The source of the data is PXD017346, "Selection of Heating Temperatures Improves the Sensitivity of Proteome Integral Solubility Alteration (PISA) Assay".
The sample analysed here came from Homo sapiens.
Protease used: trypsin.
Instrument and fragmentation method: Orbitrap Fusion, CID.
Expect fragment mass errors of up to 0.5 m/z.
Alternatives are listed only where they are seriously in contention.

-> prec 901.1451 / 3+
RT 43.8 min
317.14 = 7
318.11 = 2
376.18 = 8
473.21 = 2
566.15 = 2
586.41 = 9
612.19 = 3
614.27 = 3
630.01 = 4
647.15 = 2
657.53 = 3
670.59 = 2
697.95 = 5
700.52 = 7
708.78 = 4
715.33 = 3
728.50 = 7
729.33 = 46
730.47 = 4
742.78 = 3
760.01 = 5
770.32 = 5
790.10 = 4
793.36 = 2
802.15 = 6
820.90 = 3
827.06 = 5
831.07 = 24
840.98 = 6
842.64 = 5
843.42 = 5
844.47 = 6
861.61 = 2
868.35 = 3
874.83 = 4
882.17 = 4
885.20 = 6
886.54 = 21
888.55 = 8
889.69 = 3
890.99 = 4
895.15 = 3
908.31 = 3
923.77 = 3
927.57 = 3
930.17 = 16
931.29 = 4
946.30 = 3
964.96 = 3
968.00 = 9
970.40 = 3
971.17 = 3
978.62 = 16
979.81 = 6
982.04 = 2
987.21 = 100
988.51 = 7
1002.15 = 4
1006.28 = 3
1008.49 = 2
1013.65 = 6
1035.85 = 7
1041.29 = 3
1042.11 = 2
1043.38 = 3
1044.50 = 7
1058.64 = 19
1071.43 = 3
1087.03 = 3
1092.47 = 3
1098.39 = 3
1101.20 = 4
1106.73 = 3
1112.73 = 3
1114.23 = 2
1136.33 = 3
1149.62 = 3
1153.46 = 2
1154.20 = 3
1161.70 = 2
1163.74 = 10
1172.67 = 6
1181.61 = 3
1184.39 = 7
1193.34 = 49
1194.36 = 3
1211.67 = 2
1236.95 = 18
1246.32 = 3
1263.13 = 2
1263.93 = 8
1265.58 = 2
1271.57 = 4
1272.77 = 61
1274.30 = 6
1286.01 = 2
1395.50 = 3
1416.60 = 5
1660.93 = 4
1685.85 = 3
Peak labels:
m/z 987.21: y16 2+
m/z 1193.34: y20 2+
m/z 729.33: b5
m/z 831.07: y13 2+
m/z 1058.64: b18 2+
m/z 930.17: y15 2+
m/z 1163.74: b20 2+
m/z 586.41: y3
m/z 376.18: y1
m/z 317.14: b1
m/z 1044.50: y17 2+
m/z 843.42: b6
m/z 1416.60: y11
m/z 1101.20: y18 2+
m/z 730.47: b5 isotope
m/z 1660.93: y13
m/z 614.27: b4
m/z 473.21: a3
Peptide: [TMT6plex]-SPSLDNPTPFPNLGPSENPLK[TMT6plex] and a sodium ion in place of a proton (+21.982 Da), position not fixed by the fragments (prob. 90%)
Taxon: Homo sapiens
Neutral mass: 2700.413 Da